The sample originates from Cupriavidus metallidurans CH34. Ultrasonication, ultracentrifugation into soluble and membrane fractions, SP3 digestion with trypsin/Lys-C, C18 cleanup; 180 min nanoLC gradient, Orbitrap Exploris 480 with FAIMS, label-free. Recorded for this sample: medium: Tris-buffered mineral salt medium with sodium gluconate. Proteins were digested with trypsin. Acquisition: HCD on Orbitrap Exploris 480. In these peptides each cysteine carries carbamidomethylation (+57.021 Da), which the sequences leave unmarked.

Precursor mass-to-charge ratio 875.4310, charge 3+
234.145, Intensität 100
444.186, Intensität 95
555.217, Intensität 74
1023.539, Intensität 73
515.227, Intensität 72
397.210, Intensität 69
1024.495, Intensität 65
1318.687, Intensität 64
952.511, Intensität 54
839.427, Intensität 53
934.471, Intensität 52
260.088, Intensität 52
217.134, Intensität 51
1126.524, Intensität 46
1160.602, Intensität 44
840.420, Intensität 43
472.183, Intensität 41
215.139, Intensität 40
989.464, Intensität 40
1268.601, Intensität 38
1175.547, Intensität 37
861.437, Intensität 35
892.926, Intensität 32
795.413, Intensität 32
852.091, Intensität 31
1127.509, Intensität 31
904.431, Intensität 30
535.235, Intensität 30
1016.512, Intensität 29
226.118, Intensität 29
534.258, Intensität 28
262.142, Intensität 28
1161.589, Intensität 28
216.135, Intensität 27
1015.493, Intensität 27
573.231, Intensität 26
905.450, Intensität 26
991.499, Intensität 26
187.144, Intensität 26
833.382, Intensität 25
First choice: APGDGYT[Dehydrated]LFMGTIGTHAINQSLYSK (long shot); or APGD[Dehydrated]GYTLFMGTIGTHAINQSLYSK (long shot)
Ion assignments for the first candidate: y2 (234.145); y3 (397.210); y7 (839.427); y8 (952.511); y9 (1023.539); y10 (1160.602); y12 (1318.687); y15^2+ (795.413); y17^2+ (934.471); b3 (226.118); b9 (904.431); y2-18 (216.135); y24-17^2+ (1268.601); internal-PGDGYT[Dehydrated] (573.231)